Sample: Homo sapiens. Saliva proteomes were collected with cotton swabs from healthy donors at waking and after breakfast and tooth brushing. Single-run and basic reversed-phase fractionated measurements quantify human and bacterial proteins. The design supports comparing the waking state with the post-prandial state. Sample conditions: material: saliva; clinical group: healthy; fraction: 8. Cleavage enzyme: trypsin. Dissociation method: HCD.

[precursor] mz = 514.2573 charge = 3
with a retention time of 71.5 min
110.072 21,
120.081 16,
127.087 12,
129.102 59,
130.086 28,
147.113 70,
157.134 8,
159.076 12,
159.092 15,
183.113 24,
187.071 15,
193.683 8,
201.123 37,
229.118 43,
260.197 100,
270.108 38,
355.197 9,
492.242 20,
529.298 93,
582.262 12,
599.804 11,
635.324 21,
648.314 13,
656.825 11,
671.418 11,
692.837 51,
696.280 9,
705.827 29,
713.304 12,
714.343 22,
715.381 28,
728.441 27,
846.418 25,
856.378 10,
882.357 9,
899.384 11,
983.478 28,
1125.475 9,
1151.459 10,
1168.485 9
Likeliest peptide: [Carbamyl]-LDASKHMWPGDIK (prob. 0.50); else [Carbamyl]-IDASKHMWPGDIK (prob. 0.50)
The sequence fits with Ile and with Leu.
Matched peaks under the best match: immonium H = 110.072; a1+ = 129.102; y1-NH3+ = 130.086; y1+ = 147.113; AS internal = 159.076; immonium W = 159.092; DA internal = 187.071; DI-CO internal = 201.123; DI internal = 229.118; y2+ = 260.197; PGD internal = 270.108; y8++ = 492.242; y5+ = 529.298; y10++ = 599.804; y11++ = 635.324; y12++ = 692.837; y6+ = 715.381; y7+ = 846.418; y8+ = 983.478